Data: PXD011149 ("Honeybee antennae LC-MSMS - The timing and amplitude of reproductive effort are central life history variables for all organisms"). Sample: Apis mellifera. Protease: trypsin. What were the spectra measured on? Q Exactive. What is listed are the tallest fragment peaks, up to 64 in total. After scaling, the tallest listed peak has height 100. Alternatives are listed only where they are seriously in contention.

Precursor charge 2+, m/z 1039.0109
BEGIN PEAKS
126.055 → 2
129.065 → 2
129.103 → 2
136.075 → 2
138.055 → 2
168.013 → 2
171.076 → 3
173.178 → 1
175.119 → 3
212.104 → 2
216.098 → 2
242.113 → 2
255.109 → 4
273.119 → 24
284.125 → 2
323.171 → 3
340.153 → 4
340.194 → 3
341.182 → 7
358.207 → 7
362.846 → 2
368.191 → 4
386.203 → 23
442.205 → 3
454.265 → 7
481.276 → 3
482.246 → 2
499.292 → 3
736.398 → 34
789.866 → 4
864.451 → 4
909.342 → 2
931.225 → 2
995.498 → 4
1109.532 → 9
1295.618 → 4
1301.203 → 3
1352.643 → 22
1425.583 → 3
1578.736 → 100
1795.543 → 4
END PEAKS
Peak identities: [(175.119, "y1"), (736.398, "y6"), (864.451, "y7"), (995.498, "y8"), (1109.532, "y9"), (1295.618, "y10"), (1352.643, "y11"), (1578.736, "y13"), (789.866, "y13^2+"), (273.119, "b3"), (386.203, "b4"), (499.292, "b5"), (255.109, "b3-H2O"), (368.191, "b4-H2O"), (481.276, "b5-H2O"), (358.207, "a4"), (216.098, "internal SQ"), (284.125, "internal PEG"), (136.075, "immonium Y")]
Potential peptides:
* GSQLLPEGWNMQPSYTLR [confident, 99%]
PTMs: none
Precursor error: -1.3 ppm
Matched intensity: 80%
Cleavages seen: 10 of 17
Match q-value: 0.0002
Source protein: Proteasome inhibitor PI31 subunit (409668, A0A7M7R730)
Protein positions: 58-75
Species: Apis mellifera
Order not shown by the fragments: G1-Q3, P6-E7, P13-L17